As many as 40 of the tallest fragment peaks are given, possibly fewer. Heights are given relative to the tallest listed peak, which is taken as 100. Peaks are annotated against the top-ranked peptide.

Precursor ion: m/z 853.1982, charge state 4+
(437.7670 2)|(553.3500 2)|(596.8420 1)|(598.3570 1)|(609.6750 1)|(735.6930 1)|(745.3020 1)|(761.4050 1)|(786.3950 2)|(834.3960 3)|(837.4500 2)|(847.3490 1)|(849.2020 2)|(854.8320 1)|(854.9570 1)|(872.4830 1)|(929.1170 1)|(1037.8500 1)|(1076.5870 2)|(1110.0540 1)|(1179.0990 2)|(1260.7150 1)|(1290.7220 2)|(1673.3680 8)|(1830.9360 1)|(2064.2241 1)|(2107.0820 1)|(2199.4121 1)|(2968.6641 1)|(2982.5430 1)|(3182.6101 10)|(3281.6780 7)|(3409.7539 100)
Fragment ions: 553.3500 is y4; 437.7670 is y7^2+ +LHA; 1076.5870 is y9 +SD; 1260.7150 is y11 +AL; 1110.0540 is y20^2+; 1037.8500 is y29^3+; 3182.6101 is y30 +A; 3281.6780 is y31 +V; 598.3570 is b6; 1290.7220 is b13; 834.3960 is b16^2+ +DDM(ox); 3409.7539 is p
Assignment: KVADALTNAVAHVDDM(ox)PNALSALSDLHAHKLR
Match confidence: 90%
Other contenders: -
Calculated mass: 3408.7572 Da
Precursor mass error: +1.9 ppm
Explained intensity: 79%
Backbone bonds with an ion: 11 of 31
Source protein: Hemoglobin subunit alpha (HBA1, P69905)
Organism: Homo sapiens
Measured neutral mass: 3408.764 Da

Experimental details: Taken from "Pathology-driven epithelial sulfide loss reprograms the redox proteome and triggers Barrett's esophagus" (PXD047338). The sample comes from Homo sapiens. Sample conditions: material: esophageal biopsy. Digestion of the proteins employed trypsin. MS used: timsTOF Pro 2.